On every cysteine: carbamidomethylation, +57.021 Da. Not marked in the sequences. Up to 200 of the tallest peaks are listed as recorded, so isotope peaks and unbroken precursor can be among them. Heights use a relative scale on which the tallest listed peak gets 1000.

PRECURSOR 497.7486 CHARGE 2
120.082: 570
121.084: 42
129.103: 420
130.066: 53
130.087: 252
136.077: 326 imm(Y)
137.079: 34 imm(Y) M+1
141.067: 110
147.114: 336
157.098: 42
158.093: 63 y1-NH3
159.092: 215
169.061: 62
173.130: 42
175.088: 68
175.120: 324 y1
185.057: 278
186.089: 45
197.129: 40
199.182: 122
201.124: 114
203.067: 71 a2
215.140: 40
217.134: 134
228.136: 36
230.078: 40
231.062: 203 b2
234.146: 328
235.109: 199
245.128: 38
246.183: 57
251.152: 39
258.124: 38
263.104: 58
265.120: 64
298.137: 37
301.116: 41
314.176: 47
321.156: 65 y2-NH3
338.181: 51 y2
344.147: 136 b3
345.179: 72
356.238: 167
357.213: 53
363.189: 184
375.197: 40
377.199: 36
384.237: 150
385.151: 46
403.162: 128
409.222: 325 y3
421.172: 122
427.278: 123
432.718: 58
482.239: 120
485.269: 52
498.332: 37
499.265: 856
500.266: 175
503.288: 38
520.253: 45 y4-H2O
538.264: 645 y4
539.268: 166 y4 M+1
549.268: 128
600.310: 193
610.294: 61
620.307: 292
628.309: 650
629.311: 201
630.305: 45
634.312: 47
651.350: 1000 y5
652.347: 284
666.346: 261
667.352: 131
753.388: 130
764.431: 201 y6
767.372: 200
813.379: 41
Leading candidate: DDILEAYR
ID confidence: 0.99
Calculated mass: 993.4767 Da | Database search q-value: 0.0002 | Order not fixed by the main ion series: none

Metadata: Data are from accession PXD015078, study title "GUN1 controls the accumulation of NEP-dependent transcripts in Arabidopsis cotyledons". Organism of origin: Arabidopsis thaliana. Experimental condition: strain: Col-0; genotype: wild type; material: seedlings (cotyledons); treatment: none (no lincomycin); time: 6 days after sowing; extract: soluble protein fraction. enzyme=trypsin. The mass spectrometer used for acquisition was Q Exactive.